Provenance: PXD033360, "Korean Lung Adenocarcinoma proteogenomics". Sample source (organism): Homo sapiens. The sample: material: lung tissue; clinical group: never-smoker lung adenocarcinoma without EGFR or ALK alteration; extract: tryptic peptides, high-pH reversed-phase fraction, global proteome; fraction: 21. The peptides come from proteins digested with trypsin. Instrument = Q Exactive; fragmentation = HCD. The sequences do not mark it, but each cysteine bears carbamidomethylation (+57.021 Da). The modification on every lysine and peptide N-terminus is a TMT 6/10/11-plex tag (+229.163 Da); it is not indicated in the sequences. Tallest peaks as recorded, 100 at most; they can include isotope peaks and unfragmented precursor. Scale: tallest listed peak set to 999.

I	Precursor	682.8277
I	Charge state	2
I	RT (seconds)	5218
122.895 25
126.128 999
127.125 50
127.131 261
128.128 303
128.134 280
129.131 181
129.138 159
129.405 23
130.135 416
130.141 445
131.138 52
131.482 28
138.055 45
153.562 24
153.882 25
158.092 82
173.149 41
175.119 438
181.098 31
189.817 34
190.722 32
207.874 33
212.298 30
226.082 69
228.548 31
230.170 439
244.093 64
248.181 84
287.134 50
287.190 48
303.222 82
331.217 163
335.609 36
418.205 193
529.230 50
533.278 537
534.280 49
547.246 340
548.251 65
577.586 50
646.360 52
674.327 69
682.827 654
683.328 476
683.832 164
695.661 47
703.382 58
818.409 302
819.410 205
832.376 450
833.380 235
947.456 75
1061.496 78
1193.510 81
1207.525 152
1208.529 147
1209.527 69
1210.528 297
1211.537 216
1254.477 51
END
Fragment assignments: {"175.119": "y1 +R", "418.205": "y3 +NE", "547.246": "y4 +E", "832.376": "y7 +LGD", "331.217": "b1 +T", "533.278": "b3 +SD", "646.360": "b4 +L", "703.382": "b5 +G", "818.409": "b6 +D", "947.456": "b7 +E", "1061.496": "b8 +N", "158.092": "y1-NH3", "287.134": "y2-NH3", "529.230": "y4-H2O", "303.222": "a1", "682.827": "precursor²⁺", "226.082": "internal EN-H2O", "244.093": "internal EN", "230.170": "whole tag", "126.128": "reporter ion", "127.125": "reporter ion", "127.131": "reporter ion", "128.128": "reporter ion", "128.134": "reporter ion", "129.131": "reporter ion", "129.138": "reporter ion", "130.135": "reporter ion", "130.141": "reporter ion", "131.138": "reporter ion", "534.280": "b3+i", "548.251": "y4+i", "683.328": "precursor²⁺+i", "683.832": "precursor²⁺+2i", "819.410": "b6+i", "833.380": "y7+i"}
Best match: TSDLGDENER (confident, 99%)
Molecular formula: C51[13C]4H90N15[15N]O24
Calculated mass: 1363.6418 Da
Error: -0.7 ppm
Intensity explained: 83%
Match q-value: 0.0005
Protein's organism: Homo sapiens
Measured neutral mass: 1363.641 Da